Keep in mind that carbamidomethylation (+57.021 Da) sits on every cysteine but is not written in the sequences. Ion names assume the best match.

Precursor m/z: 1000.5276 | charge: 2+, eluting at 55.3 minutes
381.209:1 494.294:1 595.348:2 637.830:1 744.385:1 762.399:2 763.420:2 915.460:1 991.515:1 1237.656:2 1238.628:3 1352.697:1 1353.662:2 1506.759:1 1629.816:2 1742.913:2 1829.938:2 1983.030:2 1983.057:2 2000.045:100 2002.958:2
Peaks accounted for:
  381.209 y(3)
  494.294 y(4)
  595.348 y(5)
  1238.628 y(11)
  1353.662 y(12)
  1629.816 y(14)
  1742.913 y(15)
  1829.938 y(16)
  915.460 y(16)++
  762.399 b(7)
  637.830 b(12)++
  1506.759 b(14)
  744.385 b(7)-H2O
  991.515 parent-H2O++
Proposed peptides: {"AVSIYLN[Deamidated]PTKDAMTIFSK": 0.95}
Elemental formula: C91H146N20O28S | Theoretical neutral mass: 1999.0336 Da | Mass error: +3.5 ppm | Bonds covered: 9 of 17 | Protein match: T9SS C-terminal target domain-containing protein (D1632_13610, A0A3M7L9H3) | Position in protein: 205-222 | Residues whose order the peaks leave open: A1-V2, Y5-L6, P8-A12, F16-K18

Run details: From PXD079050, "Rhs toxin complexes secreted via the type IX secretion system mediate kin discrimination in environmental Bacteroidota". Organism(s): Chryseobacterium nematophagum. Experimental condition: material: culture supernatant (secreted proteins); genotype: wild type; time: overnight culture; extract: TCA precipitation. The protease used was trypsin. Instrument | timsTOF HT.